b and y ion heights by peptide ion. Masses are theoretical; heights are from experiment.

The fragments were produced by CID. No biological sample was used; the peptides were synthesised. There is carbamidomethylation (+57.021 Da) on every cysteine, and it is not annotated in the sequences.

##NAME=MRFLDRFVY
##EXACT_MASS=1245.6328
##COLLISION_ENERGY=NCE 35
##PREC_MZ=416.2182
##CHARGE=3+
#peak_mz	Abundance	ion
144.578	1	b2++
182.081	14	y1
218.112	1	b3++
274.654	1	b4++
281.150	1	y2
288.149	1	b2
332.168	1	b5++
350.177	1	y5++
406.719	1	y6++
410.218	1	b6++
428.218	1	y3
435.217	1	b3
480.253	1	y7++
483.753	2	b7++
533.287	100	b8++
548.301	1	b4
558.303	1	y8++
584.319	1	y4
663.328	1	b5
699.346	1	y5
812.430	1	y6
959.499	1	y7
//

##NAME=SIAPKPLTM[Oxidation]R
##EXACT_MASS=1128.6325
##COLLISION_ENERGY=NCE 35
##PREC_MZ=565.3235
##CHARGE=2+
#peak_mz	Abundance	ion
175.119	10	y1
201.123	13	b2
249.158	1	b5++
272.160	12	b3
317.173	3	y5++
322.154	15	y2
354.226	2	b7++
369.213	3	b4
381.221	11	y6++
404.750	6	b8++
423.202	5	y3
429.747	96	y7++
465.266	93	y8++
478.268	9	b9++
497.308	5	b5
521.807	11	y9++
536.286	14	y4
594.361	2	b6
633.339	100	y5
707.445	3	b7
761.434	8	y6
808.493	2	b8
858.487	54	y7
929.524	15	y8
955.528	12	b9
//

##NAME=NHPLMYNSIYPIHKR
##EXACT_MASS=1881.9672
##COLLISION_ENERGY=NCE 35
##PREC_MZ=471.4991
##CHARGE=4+
#peak_mz	Abundance	ion
147.429	1	y3+++
152.111	1	y2++
175.085	4	b3++
175.119	4	y1
185.124	5	y4+++
217.475	6	y5+++
220.640	1	y3++
252.109	6	b2
271.829	3	y6+++
277.182	2	y4++
297.147	8	b5++
303.214	2	y2
309.524	4	y7+++
338.535	11	y8+++
376.549	19	y9+++
378.679	25	b6++
407.240	47	y6++
430.903	29	y10+++
435.700	28	b7++
440.273	16	y3
462.246	100	b4
463.782	69	y7++
479.216	13	b8++
507.298	68	y8++
512.278	5	y12+++
535.758	4	b9++
544.629	4	y13+++
553.357	14	y4
564.320	52	y9++
570.292	2	b14+++
593.286	59	b5
617.290	4	b10++
645.851	14	y10++
650.410	4	y5
665.816	3	b11++
711.372	1	y11++
722.358	1	b12++
756.350	11	b6
813.473	2	y6
870.393	4	b7
957.425	1	b8
//

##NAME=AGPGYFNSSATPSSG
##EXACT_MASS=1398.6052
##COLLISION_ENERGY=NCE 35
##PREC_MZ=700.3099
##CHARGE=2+
#peak_mz	Abundance	ion
226.119	1	b3
250.103	1	y3
283.140	1	b4
347.156	57	y4
446.203	6	b5
448.204	37	y5
519.241	5	y6
593.272	12	b6
606.273	11	y7
693.305	1	y8
707.315	1	b7
794.347	7	b8
807.348	6	y9
881.379	4	b9
952.416	50	b10
954.416	12	y10
1053.464	100	b11
1117.480	1	y11
1150.516	1	b12
1237.548	6	b13
//

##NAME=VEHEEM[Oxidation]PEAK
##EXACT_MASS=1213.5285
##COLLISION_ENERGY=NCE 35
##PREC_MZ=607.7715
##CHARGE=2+
#peak_mz	Abundance	ion
218.150	12	y2
312.635	2	b5++
366.177	6	b3
425.187	11	y7++
444.245	16	y4
493.716	100	y8++
495.220	3	b4
499.200	13	b8++
558.237	28	y9++
624.262	10	b5
720.323	24	y6
771.298	14	b6
849.366	29	y7
986.425	7	y8
997.393	24	b8
1068.430	5	b9
1115.467	3	y9
//

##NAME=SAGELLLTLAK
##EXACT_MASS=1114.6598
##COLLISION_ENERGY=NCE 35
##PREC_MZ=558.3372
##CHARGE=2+
#peak_mz	Abundance	ion
159.076	3	b2
216.098	6	b3
218.150	19	y2
273.186	1	y5++
331.234	30	y3
345.140	30	b4
386.271	1	y7++
432.282	75	y4
458.225	41	b5
479.303	13	y9++
514.821	6	y10++
545.366	92	y5
571.309	28	b6
658.450	100	y6
684.393	44	b7
771.534	87	y7
785.440	20	b8
898.524	20	b9
900.576	10	y8
957.598	89	y9
969.562	15	b10
1028.635	1	y10
//

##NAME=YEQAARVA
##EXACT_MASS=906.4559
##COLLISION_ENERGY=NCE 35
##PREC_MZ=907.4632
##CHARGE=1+
#peak_mz	Abundance	ion
293.113	6	b2
345.224	1	y3
416.262	3	y4
421.172	13	b3
487.299	3	y5
492.209	15	b4
563.246	11	b5
615.357	100	y6
719.347	90	b6
744.400	1	y7
818.416	44	b7
//

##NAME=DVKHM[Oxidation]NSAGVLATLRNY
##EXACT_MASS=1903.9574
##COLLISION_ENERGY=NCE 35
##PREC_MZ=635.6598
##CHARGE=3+
#peak_mz	Abundance	ion
182.081	1	y1
215.103	3	b2
283.158	1	y4++
296.124	7	y2
314.150	1	b5++
333.682	1	y5++
343.198	1	b3
369.201	1	y6++
371.171	1	b6++
414.687	3	b7++
425.743	3	y7++
450.206	7	b8++
452.225	21	y3
475.277	2	y8++
478.716	7	b9++
480.257	2	b4
528.251	56	b10++
539.306	2	y10++
565.309	23	y4
582.822	2	y11++
584.793	100	b11++
627.292	13	b5
639.844	1	y12++
666.357	67	y5
670.835	23	b13++
713.361	4	y13++
727.377	14	b14++
737.394	86	y6
741.335	3	b6
781.891	4	y14++
805.428	55	b15++
828.367	5	b7
845.938	4	y15++
850.478	57	y7
862.449	29	b16++
895.473	1	y16++
899.404	4	b8
949.547	3	y8
956.425	3	b9
1006.568	11	y9
1055.494	8	b10
1077.605	2	y10
1164.637	1	y11
1168.578	1	b11
1239.615	1	b12
1278.680	1	y12
1453.747	1	b14
//

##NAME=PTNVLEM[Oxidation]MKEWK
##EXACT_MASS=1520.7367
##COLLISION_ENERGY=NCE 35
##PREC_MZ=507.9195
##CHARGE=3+
#peak_mz	Abundance	ion
147.113	3	y1
167.100	2	y2++
199.108	85	b2
313.151	7	b3
333.192	38	y2
361.189	2	y5++
412.219	9	b4
434.706	9	y6++
462.235	7	y3
499.228	79	y7++
525.303	4	b5
530.762	3	b9++
555.770	22	y8++
590.330	4	y4
595.283	44	b10++
605.304	14	y9++
654.346	9	b6
662.325	68	y10++
688.323	100	b11++
712.849	48	y11++
721.370	4	y5
801.381	2	b7
868.406	4	y6
932.422	2	b8
997.448	1	y7
1060.517	1	b9
1110.532	2	y8
1189.559	1	b10
//

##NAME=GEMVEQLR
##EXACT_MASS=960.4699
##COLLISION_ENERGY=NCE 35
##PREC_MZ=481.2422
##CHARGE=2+
#peak_mz	Abundance	ion
175.119	10	y1
187.071	19	b2
273.156	8	y4++
288.203	21	y2
318.112	32	b3
322.690	1	y5++
388.210	91	y6++
416.262	25	y3
417.180	53	b4
452.731	1	y7++
545.304	100	y4
546.223	32	b5
644.373	67	y5
674.281	15	b6
775.413	55	y6
787.365	21	b7
//

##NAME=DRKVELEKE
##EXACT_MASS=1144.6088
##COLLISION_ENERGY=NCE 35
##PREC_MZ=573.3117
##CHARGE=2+
#peak_mz	Abundance	ion
250.153	1	b4++
272.135	2	b2
276.155	2	y2
314.674	1	b5++
324.166	1	y5++
371.216	1	b6++
373.700	1	y6++
400.230	13	b3
405.198	2	y3
435.738	2	b7++
437.748	1	y7++
499.299	7	b4
499.785	100	b8++
515.798	18	y8++
518.282	2	y4
647.325	1	y5
741.425	1	b6
746.393	21	y6
870.468	1	b7
874.488	1	y7
998.563	5	b8
1030.589	1	y8
//

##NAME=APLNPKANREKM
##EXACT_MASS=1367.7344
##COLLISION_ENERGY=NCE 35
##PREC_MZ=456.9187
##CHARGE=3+
#peak_mz	Abundance	ion
150.058	2	y1
169.097	5	b2
278.153	2	y2
282.152	3	y4++
282.181	3	b3
311.190	1	b6++
339.174	1	y5++
346.708	1	b7++
374.692	4	y6++
396.224	6	b4
438.740	3	y7++
481.780	1	b9++
487.266	33	y8++
493.277	1	b5
544.287	38	y9++
546.301	4	b10++
563.297	1	y4
600.830	100	y10++
610.349	16	b11++
621.372	1	b6
649.356	46	y11++
677.340	1	y5
692.409	1	b7
748.377	4	y6
806.452	1	b8
876.472	1	y7
962.553	1	b9
973.525	1	y8
1087.568	1	y9
//

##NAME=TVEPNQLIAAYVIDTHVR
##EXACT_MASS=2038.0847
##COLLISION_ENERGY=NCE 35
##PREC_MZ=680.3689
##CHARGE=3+
#peak_mz	Abundance	ion
201.123	3	b2
256.651	1	y4++
314.164	1	y5++
330.166	5	b3
411.246	1	y3
427.219	1	b4
501.772	1	y8++
512.294	1	y4
537.291	1	y9++
541.262	1	b5
572.809	4	y10++
627.321	2	y5
629.351	4	y11++
669.320	1	b6
685.893	2	y12++
740.405	1	y6
749.922	2	y13++
806.944	2	y14++
839.473	2	y7
855.470	76	y15++
883.460	1	b16++
895.488	1	b8
919.992	100	y16++
932.994	2	b17++
966.525	1	b9
969.526	1	y17++
1002.537	1	y8
1037.563	1	b10
1073.574	1	y9
1144.611	1	y10
1200.626	1	b11
1257.695	1	y11
1299.694	1	b12
//

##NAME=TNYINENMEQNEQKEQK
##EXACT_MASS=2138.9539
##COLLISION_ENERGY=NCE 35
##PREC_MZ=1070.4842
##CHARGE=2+
#peak_mz	Abundance	ion
379.161	40	b3
404.214	14	y3
492.245	16	b4
516.259	8	y8++
532.309	24	y4
606.288	13	b5
660.367	36	y5
703.322	11	y11++
735.331	31	b6
767.844	10	y12++
789.410	30	y6
824.865	68	y13++
849.374	18	b7
881.407	75	y14++
903.453	57	y7
933.402	27	b15++
962.939	91	y15++
980.414	53	b8
997.431	60	b16++
1019.960	8	y16++
1031.512	64	y8
1109.457	21	b9
1160.554	68	y9
1237.515	20	b10
1291.595	49	y10
1351.558	7	b11
1405.638	100	y11
1480.601	20	b12
1534.680	47	y12
1608.659	12	b13
1648.723	96	y13
1736.754	12	b14
1761.807	11	y14
1865.797	46	b15
1924.870	2	y15
1993.856	6	b16
//